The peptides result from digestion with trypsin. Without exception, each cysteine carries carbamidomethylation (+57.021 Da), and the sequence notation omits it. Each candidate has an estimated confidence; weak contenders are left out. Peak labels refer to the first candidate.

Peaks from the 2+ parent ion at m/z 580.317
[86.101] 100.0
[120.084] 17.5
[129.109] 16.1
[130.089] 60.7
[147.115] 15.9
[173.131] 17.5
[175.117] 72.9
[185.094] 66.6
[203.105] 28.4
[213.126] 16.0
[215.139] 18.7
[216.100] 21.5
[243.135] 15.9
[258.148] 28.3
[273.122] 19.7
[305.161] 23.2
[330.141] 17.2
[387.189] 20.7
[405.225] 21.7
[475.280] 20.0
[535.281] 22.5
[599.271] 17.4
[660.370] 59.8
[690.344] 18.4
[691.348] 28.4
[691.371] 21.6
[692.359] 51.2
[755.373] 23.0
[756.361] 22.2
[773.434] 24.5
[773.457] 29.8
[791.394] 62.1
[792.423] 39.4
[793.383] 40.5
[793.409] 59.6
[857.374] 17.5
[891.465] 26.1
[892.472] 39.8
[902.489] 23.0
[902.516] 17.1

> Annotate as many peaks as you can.
147.115 (y1+ +K) | 475.280 (y4+ +SQI) | 660.370 (y6+ +AN) | 773.457 (y7+ +L) | 902.489 (y8+ +E) | 258.148 (b3+ +SGI) | 387.189 (b4+ +E)

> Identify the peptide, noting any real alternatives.
SGIELANSQIK (confidence 0.99)